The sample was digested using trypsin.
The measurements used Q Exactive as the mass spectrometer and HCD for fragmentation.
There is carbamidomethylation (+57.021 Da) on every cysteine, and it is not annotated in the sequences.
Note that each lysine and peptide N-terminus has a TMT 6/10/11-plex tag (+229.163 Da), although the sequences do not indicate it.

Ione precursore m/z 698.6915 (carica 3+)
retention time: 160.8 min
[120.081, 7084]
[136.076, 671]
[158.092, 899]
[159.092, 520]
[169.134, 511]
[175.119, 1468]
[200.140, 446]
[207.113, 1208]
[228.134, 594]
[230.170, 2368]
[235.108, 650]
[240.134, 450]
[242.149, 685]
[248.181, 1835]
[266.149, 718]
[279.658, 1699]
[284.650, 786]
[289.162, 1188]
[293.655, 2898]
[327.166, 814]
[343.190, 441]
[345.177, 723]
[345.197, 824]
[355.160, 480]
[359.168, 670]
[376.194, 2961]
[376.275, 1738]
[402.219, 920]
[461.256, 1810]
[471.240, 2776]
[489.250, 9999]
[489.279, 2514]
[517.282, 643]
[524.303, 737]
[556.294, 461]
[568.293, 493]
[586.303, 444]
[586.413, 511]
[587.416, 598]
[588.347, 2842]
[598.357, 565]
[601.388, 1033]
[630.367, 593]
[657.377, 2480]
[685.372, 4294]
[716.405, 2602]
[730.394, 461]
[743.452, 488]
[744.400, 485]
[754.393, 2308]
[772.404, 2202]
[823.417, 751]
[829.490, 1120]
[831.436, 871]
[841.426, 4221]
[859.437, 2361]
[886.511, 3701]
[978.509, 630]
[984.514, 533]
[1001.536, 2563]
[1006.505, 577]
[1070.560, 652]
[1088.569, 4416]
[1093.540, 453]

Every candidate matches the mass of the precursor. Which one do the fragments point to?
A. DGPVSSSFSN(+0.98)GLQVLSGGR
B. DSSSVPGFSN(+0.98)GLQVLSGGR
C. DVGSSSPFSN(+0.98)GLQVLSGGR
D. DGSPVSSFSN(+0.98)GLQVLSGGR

D, peptide DGSPVSSFSN(+0.98)GLQVLSGGR.

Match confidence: 99%
Peak identities: 120.081 [immonium F] | 158.092 [y1-NH3] | 175.119 [y1] | 200.140 [internal QV-CO] | 207.113 [internal SF-CO] | 228.134 [internal QV] | 230.170 [tag ion] | 235.108 [internal SF] | 242.149 [internal LQ] | 289.162 [y3] | 345.197 [b1] | 359.168 [y4-NH3] | 376.194 [y4] | 402.219 [b2] | 461.256 [a3] | 471.240 [b3-H2O] | 489.250 [b3] | 489.279 [y5] | 568.293 [b4-H2O] | 586.303 [b4] | 588.347 [y6] | 657.377 [a5] | 685.372 [b5] | 716.405 [y7] | 754.393 [b6-H2O] | 772.404 [b6] | 829.490 [y8] | 831.436 [a7] | 841.426 [b7-H2O] | 859.437 [b7] | 886.511 [y9] | 978.509 [a8] | 984.514 [y10-NH3] | 1001.536 [y10] | 1006.505 [b8] | 1070.560 [y11-H2O] | 1088.569 [y11] | 1093.540 [b9]